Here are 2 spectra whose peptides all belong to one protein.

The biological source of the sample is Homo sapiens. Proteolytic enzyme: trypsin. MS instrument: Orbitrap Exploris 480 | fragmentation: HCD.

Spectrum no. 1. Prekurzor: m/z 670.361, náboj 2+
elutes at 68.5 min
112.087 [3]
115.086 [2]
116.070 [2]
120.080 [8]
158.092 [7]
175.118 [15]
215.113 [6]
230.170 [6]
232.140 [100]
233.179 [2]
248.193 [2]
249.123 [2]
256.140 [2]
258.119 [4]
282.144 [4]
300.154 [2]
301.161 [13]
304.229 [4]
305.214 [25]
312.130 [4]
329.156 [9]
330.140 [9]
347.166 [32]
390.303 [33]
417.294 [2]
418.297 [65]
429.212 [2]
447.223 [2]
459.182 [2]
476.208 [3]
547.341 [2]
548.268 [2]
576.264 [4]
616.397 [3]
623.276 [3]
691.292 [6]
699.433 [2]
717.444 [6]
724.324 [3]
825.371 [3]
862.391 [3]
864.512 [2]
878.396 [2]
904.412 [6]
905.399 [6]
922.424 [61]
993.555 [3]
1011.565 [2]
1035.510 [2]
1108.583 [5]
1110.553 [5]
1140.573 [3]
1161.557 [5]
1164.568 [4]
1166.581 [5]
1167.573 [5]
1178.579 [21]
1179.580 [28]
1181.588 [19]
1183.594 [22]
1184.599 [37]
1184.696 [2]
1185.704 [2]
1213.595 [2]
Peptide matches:
1. (tmtpro)-IPTTFEN(deam)GR - firm, 99%
Labelled peaks:
175.118 → y1
232.140 → y2
347.166 → y3
476.208 → y4
623.276 → y5
724.324 → y6
825.371 → y7
922.424 → y8
418.297 → b1
616.397 → b3
717.444 → b4
864.512 → b5
993.555 → b6
1108.583 → b7
158.092 → y1-NH3
215.113 → y2-NH3
329.156 → y3-H2O
330.140 → y3-NH3
459.182 → y4-NH3
904.412 → y8-H2O
905.399 → y8-NH3
699.433 → b4-H2O
390.303 → a1
249.123 → int(TF)
282.144 → int(PTT-H2O)
300.154 → int(PTT)
447.223 → int(PTTF)
576.264 → int(PTTFE)
691.292 → int(PTTFEN(deam))
112.087 → R-NH3 immonium
120.080 → F immonium
305.214 → cleaved tag

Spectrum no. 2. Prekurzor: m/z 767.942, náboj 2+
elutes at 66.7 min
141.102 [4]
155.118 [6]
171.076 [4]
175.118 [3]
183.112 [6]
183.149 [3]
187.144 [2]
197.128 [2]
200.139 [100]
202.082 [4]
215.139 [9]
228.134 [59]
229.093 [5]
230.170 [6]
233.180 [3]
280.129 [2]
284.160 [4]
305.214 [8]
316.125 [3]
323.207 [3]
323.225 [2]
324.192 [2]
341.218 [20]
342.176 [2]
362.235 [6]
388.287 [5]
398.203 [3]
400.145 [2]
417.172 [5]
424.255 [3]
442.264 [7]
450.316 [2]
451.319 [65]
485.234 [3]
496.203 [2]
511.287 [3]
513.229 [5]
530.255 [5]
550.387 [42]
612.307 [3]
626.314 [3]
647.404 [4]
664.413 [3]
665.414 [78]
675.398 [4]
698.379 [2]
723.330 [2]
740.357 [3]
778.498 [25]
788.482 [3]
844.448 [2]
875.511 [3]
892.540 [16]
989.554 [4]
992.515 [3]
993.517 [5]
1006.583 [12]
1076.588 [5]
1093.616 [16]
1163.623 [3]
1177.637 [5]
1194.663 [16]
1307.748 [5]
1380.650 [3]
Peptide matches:
1. NILTSNNIDVK(tmtpro) - firm, 99%
Labelled peaks:
451.319 → y1
550.387 → y2
665.414 → y3
778.498 → y4
892.540 → y5
1006.583 → y6
1093.616 → y7
1194.663 → y8
1307.748 → y9
228.134 → b2
341.218 → b3
442.264 → b4
647.404 → y3-H2O
875.511 → y5-NH3
989.554 → y6-NH3
1076.588 → y7-NH3
1177.637 → y8-NH3
323.207 → b3-H2O
324.192 → b3-NH3
424.255 → b4-H2O
511.287 → b5-H2O
626.314 → b6-NH3
740.357 → b7-NH3
200.139 → a2
187.144 → int(LT-CO)
197.128 → int(LT-H2O)
202.082 → int(SN)
215.139 → int(LT)
229.093 → int(NN)
316.125 → int(SNN)
342.176 → int(NNI)
417.172 → int(TSNN)
305.214 → cleaved tag

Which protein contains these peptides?
Apolipoprotein D (APOD, P05090).

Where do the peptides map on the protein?
IPTTFENGR (52-60), NILTSNNIDVK (165-175).

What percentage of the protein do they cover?
They cover 11% of the protein, 20 of its 189 residues.